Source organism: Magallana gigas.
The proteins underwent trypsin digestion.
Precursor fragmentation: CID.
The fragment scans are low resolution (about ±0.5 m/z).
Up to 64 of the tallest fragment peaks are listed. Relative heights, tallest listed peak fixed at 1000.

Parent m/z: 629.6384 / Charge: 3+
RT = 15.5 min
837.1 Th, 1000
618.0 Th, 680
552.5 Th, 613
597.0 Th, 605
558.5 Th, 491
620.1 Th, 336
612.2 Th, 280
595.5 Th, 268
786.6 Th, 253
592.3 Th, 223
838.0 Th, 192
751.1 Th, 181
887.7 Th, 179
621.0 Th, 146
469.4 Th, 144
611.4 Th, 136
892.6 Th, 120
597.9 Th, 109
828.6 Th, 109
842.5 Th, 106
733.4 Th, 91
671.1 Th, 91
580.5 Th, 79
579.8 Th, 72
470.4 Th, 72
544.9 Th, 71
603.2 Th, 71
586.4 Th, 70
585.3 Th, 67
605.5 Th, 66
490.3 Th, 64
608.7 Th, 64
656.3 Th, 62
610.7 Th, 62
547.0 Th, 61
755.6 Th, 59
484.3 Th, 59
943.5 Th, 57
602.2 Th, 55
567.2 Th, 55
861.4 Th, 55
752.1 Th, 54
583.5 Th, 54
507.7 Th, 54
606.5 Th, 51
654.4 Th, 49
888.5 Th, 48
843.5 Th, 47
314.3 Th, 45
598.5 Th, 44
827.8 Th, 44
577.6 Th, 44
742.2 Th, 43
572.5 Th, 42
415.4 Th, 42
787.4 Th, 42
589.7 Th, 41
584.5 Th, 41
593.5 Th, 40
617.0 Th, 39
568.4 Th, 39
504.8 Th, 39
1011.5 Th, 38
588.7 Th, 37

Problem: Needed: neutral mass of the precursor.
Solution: 1885.893 Da, obtained as 3 × (m/z − 1.00728).

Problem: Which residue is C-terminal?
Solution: It is lysine (K).

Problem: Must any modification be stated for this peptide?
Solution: Yes. Modification entry: carbamidomethylation on C5.

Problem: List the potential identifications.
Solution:
* LTTAC(+57.02)HDNLQQDTNKK - high

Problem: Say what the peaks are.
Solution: [(490.3, "y4"), (544.9, "y9++"), (558.5, "y14+++"), (592.3, "y15+++"), (605.5, "y5"), (671.1, "y11++"), (733.4, "y6"), (751.1, "y12++"), (786.6, "y13++"), (837.1, "y14++"), (861.4, "y7"), (887.7, "y15++")]

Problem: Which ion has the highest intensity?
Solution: m/z: 837.1 | Ion: y14++ | Description: the last 14 residues (TACHDNLQQDTNKK), charge 2+

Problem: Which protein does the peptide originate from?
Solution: Elongation factor Ts, mitochondrial (A0A8W8KPA0), residues 214 to 229; the same sequence is also encoded elsewhere (other genes: 2).